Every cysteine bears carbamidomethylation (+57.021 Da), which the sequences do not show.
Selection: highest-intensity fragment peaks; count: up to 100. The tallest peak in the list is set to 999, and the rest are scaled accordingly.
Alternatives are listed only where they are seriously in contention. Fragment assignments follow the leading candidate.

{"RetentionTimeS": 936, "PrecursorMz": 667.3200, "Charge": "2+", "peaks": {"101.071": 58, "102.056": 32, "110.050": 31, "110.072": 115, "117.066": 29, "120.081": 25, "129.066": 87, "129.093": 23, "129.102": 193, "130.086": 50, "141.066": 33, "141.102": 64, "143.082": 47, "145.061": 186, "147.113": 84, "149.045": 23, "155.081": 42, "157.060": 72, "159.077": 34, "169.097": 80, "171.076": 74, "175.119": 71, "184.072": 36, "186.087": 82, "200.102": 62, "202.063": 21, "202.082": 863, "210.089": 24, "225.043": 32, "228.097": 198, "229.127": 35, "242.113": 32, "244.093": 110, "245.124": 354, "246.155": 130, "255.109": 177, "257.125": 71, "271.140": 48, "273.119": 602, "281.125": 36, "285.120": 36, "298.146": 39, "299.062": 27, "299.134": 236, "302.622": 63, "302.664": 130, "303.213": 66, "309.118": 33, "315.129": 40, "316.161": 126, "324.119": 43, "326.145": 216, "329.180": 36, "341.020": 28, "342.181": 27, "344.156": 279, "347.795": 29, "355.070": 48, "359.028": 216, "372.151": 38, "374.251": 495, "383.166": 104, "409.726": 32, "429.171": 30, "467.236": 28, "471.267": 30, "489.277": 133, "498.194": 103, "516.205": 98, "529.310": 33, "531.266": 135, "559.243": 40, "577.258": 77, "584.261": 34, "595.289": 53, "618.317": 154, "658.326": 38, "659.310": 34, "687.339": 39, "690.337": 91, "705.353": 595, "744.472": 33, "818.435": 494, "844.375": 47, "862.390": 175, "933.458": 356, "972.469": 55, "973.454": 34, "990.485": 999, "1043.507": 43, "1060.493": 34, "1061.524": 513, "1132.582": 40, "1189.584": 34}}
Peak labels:
147.11  y1
303.21  y2
374.25  y3
489.28  y4
618.32  y5
705.35  y6
818.44  y7
409.73  y7++
933.46  y8
467.24  y8++
990.49  y9
1061.52  y10
531.27  y10++
1189.58  y12
595.29  y12++
145.06  b2
202.08  b3
273.12  b4
344.16  b5
516.21  b7
129.10  y1-H2O
130.09  y1-NH3
471.27  y4-H2O
687.34  y6-H2O
972.47  y9-H2O
973.45  y9-NH3
1043.51  y10-H2O
184.07  b3-H2O
255.11  b4-H2O
326.15  b5-H2O
383.17  b6-H2O
498.19  b7-H2O
117.07  a2
245.12  a4
316.16  a5
101.07  internal GA-CO
129.07  internal GA
143.08  internal AA
186.09  internal GGA
200.10  internal GAA
244.09  internal AGD
257.13  internal GGAA
315.13  internal AAGD
102.06  immonium E
Leading candidate: SGGAAGDLSEDARK
How sure: very strong
Modified residues: none; Formula: C52H88N18O23; Theoretical neutral mass: 1332.6270 Da; Bond coverage: 12 of 13; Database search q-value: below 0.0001; Protein match: Galactose-1-phosphate uridylyltransferase (EmuJ_000689300, A0A068Y818); Position in protein: 101-114; Taxon: Echinococcus multilocularis; Observed mass: 1332.625 Da; Order taken from the database: S1-G2

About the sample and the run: This one is from Echinococcus multilocularis. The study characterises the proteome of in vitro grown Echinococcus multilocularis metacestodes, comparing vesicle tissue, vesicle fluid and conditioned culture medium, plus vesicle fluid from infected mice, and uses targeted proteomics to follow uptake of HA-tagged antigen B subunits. Sample conditions: material: metacestode vesicle tissue; method: nanoLC C18, Q Exactive, data-dependent label-free. For digestion, trypsin was used. Peptides were fragmented with HCD.